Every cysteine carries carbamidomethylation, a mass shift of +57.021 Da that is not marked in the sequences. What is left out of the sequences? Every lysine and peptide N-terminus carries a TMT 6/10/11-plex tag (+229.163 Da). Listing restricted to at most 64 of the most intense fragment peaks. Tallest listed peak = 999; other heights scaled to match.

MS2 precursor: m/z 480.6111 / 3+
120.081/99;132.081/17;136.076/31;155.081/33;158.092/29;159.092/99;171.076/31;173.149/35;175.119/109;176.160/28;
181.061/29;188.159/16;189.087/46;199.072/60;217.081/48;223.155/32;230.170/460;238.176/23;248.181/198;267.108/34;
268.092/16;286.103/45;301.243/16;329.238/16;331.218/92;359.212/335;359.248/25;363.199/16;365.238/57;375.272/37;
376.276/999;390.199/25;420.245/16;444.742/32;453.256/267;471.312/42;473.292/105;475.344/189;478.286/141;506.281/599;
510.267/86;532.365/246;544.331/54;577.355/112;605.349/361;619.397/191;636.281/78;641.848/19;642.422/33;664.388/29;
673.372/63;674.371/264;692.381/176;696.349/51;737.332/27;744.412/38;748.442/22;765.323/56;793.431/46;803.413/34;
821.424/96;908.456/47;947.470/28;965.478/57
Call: EFVSESGVK
Assignment confidence: 99%
Also possible: -
Mods: only the fixed ones | Calculated mass: 1438.8073 Da | Cleavages seen: 8 of 8 | Protein: Zinc finger protein 512 (ZNF512, Q96ME7) | Organism: Homo sapiens
Matched peaks:
ion	m/z
y1	376.276
y2	475.344
y2 2+	238.176
y3	532.365
y4	619.397
y5	748.442
b1	359.212
b2	506.281
b3	605.349
b4	692.381
b5	821.424
b6	908.456
b7	965.478
y1-NH3	359.248
b4-H2O	674.371
b5-H2O	803.413
b7-H2O	947.470
a1	331.218
a2	478.286
a3	577.355
a4	664.388
a5	793.431
int(SE-CO)	189.087
int(SE-H2O)	199.072
int(SE)	217.081
imm. F	120.081
cleaved tag	230.170

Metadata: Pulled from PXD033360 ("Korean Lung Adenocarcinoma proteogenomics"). The material is from Homo sapiens. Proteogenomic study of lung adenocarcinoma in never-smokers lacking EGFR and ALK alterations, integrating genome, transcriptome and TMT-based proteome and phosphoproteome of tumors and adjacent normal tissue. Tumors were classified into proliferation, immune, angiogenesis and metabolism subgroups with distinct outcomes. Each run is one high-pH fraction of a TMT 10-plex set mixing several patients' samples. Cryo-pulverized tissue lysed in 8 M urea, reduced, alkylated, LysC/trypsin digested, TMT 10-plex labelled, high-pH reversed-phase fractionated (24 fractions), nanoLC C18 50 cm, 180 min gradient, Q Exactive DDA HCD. The sample: material: lung tissue; clinical group: never-smoker lung adenocarcinoma without EGFR or ALK alteration; extract: tryptic peptides, high-pH reversed-phase fraction, global proteome; fraction: 11. Proteolytic enzyme: trypsin. Recorded with HCD fragmentation (instrument: Q Exactive).